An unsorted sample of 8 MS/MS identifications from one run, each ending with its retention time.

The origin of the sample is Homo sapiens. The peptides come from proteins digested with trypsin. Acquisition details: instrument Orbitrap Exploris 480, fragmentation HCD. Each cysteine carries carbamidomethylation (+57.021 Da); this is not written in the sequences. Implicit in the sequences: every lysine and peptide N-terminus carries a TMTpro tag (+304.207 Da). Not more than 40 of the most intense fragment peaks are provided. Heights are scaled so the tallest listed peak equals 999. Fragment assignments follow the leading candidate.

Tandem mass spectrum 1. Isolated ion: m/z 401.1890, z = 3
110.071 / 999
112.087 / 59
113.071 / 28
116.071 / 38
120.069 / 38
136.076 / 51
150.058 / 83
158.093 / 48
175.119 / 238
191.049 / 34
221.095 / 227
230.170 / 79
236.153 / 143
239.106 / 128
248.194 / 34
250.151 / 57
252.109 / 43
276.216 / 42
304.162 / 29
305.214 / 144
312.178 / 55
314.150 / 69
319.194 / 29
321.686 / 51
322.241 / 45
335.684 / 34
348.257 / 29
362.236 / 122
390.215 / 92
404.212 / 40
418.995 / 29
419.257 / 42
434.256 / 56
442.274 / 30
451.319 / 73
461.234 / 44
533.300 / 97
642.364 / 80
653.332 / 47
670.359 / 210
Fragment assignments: 110.07: immonium H; 150.06: y1; 252.11: NH internal; 305.21: whole tag; 335.68: b3²⁺; 404.21: b4²⁺; 419.26: b1; 461.23: b5²⁺; 533.30: b2; 642.36: a3; 653.33: b3-NH3; 670.36: b3
Ranked matches:
* NNHHNMM, 99%
RT (min): 36.7

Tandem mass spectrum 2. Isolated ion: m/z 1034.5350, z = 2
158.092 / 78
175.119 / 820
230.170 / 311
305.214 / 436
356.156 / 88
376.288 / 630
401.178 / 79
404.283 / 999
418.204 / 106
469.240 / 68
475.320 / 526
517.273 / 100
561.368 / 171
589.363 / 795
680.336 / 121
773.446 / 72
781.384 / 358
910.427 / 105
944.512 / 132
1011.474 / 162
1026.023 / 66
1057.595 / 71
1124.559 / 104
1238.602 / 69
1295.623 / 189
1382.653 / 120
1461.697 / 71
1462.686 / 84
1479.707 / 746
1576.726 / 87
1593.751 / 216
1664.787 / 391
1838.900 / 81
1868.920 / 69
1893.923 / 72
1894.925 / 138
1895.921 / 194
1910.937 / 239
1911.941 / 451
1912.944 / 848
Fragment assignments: 158.09: y1-NH3; 175.12: y1; 305.21: whole tag; 356.16: NPSG internal; 376.29: a1; 401.18: y3-NH3; 404.28: b1; 418.20: y3; 469.24: PSGNL internal; 475.32: b2; 517.27: y4; 561.37: a3; 589.36: b3; 680.34: y5; 773.45: b5; 781.38: y6; 910.43: y7; 944.51: b7; 1011.47: y8; 1026.02: precursor-NH3²⁺; 1057.60: b8; 1124.56: y9; 1238.60: y10; 1295.62: y11; 1382.65: y12; 1461.70: y13-H2O; 1462.69: y13-NH3; 1479.71: y13; 1576.73: y14-NH3; 1593.75: y14; 1664.79: y15
Ranked matches:
* VANPSGNLTETYVQDR, 99%
RT (min): 80.8

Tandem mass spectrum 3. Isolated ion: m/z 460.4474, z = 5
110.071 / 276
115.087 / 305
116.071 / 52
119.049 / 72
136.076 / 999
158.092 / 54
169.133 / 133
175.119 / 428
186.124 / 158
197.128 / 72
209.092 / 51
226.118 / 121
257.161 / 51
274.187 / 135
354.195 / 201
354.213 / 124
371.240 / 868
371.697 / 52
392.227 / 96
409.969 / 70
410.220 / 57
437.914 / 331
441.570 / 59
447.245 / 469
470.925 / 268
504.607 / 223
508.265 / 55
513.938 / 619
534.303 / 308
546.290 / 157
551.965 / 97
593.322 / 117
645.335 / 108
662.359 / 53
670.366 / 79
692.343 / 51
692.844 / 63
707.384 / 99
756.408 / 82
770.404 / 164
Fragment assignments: 110.07: immonium H; 136.08: immonium Y; 158.09: y1-NH3; 169.13: PV-CO internal; 175.12: y1; 186.12: y3²⁺; 197.13: PV internal; 226.12: PQ internal; 257.16: y2-NH3; 274.19: y2; 354.20: b3²⁺; 354.21: y3-NH3; 371.24: y3; 371.70: y6-NH3²⁺; 447.25: b8³⁺; 470.93: b9³⁺; 513.94: b10³⁺; 534.30: y4; 546.29: b11³⁺; 593.32: b7-NH3²⁺; 645.34: y5-NH3; 662.36: y5; 670.37: b8²⁺; 707.38: b3; 770.40: b10²⁺
Ranked matches:
* RMDERPIHAEPQYPVR, 99%
RT (min): 61.6

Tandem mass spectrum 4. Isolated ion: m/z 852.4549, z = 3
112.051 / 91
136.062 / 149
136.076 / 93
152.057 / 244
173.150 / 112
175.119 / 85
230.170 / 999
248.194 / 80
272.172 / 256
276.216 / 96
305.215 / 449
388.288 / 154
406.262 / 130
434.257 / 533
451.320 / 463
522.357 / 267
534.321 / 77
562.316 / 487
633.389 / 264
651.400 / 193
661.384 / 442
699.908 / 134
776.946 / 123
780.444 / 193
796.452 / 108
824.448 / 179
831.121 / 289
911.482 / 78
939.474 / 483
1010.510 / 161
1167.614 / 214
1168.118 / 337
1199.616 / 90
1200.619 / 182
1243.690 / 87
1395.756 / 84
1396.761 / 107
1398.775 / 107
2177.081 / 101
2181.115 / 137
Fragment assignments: 136.08: immonium Y; 305.22: whole tag; 406.26: a1; 434.26: b1; 451.32: y1; 522.36: y2; 534.32: a2; 562.32: b2; 633.39: a3; 651.40: y3; 661.38: b3; 699.91: y7²⁺; 780.44: y4; 796.45: a4; 824.45: b4; 831.12: precursor-CH4SO³⁺; 911.48: a5; 939.47: b5; 1010.51: b6
Ranked matches:
* EQVYDAM(+15.99)GEKEEAK, 99%
RT (min): 83.2

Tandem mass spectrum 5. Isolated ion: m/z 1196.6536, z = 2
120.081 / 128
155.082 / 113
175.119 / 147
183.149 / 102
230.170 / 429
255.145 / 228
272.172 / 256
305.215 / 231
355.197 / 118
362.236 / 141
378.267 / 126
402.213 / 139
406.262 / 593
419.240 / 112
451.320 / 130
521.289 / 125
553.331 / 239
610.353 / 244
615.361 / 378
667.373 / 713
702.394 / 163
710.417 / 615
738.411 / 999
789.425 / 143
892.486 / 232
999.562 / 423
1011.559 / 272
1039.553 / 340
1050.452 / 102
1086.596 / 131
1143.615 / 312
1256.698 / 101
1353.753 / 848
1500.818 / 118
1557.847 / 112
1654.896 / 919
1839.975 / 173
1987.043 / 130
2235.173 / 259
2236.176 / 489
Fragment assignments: 120.08: immonium F; 155.08: PG internal; 175.12: y1; 255.15: y2-NH3; 272.17: y2; 305.22: whole tag; 355.20: PLGS internal; 378.27: a1; 402.21: y3-NH3; 406.26: b1; 419.24: y3; 553.33: b2; 610.35: b3; 615.36: y5; 667.37: b4; 702.39: y6; 710.42: a5; 738.41: b5; 789.43: y7; 892.49: b7; 999.56: y9; 1011.56: a8; 1039.55: b8; 1086.60: y10; 1143.62: y11; 1256.70: y12; 1353.75: y13; 1500.82: y14; 1557.85: y15; 1654.90: y16; 1839.98: y19; 1987.04: y20
Ranked matches:
* TFGGAPGFPLGSPLSSPVFPR, 99%
RT (min): 130.6

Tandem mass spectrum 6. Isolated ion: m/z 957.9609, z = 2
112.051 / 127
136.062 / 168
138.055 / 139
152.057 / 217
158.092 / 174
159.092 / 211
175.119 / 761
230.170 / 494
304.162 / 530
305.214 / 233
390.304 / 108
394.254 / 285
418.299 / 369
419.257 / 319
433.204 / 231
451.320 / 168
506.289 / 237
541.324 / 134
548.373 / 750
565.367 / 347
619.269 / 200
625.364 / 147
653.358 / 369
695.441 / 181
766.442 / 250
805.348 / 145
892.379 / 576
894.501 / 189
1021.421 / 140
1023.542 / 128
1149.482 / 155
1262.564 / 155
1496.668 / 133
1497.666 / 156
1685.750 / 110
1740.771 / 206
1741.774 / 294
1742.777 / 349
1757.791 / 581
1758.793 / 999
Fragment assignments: 158.09: y1-NH3; 159.09: immonium W; 175.12: y1; 304.16: y2; 305.21: whole tag; 419.26: b1; 433.20: y3; 506.29: b2; 619.27: y5; 625.36: a3; 653.36: b3; 766.44: b4; 805.35: y6; 892.38: y7; 894.50: b5; 1021.42: y8; 1023.54: b6; 1149.48: y9; 1262.56: y10; 1496.67: y12; 1497.67: y12 iso1
Ranked matches:
* NSFLQESWGEEER, 99%
RT (min): 92.9

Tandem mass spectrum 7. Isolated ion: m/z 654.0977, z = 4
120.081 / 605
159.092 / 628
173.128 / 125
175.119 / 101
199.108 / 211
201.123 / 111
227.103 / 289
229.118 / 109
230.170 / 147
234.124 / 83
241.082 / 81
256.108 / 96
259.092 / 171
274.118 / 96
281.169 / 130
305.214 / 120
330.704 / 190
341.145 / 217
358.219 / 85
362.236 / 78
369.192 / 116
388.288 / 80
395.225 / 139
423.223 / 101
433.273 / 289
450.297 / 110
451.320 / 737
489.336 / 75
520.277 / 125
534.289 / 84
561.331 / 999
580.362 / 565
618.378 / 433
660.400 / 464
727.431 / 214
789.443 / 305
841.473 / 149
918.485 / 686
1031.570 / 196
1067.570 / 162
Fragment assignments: 120.08: immonium F; 159.09: immonium W; 173.13: SL-CO internal; 199.11: EP-CO internal; 201.12: SL internal; 227.10: EP internal; 229.12: VE internal; 241.08: EE-H2O internal; 256.11: WS-H2O internal; 259.09: EE internal; 274.12: WS internal; 305.21: whole tag; 341.15: PEN internal; 362.24: b1; 433.27: b2; 451.32: y1; 534.29: y6²⁺; 561.33: b3; 580.36: y2; 660.40: b4; 727.43: y3; 789.44: b5; 841.47: y4; 918.49: b6; 1031.57: b7; 1067.57: y6
Ranked matches:
* GAQVEEIWSLEPENFEK, 99%
RT (min): 120.0

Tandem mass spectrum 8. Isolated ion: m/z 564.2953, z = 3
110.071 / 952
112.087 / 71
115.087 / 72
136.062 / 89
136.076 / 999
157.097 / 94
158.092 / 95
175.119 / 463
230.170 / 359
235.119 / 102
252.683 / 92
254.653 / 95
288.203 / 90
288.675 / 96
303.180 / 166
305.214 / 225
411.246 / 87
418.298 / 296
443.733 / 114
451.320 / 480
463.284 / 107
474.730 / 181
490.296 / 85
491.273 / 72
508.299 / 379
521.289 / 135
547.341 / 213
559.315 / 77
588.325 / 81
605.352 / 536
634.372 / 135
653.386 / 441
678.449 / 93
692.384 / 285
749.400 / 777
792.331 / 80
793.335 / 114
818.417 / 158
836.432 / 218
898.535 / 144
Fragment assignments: 110.07: immonium H; 112.09: immonium R-NH3; 136.08: immonium Y; 158.09: y1-NH3; 175.12: y1; 235.12: PH internal; 254.65: y4²⁺; 303.18: y5²⁺; 305.21: whole tag; 411.25: y3; 418.30: b1; 491.27: y4-NH3; 508.30: y4; 547.34: b2; 588.33: y5-NH3; 605.35: y5; 634.37: b3; 692.38: y6; 749.40: b4; 818.42: b5-H2O; 836.43: b5
Ranked matches:
* LESDSYSPPHVR, 99%
RT (min): 69.0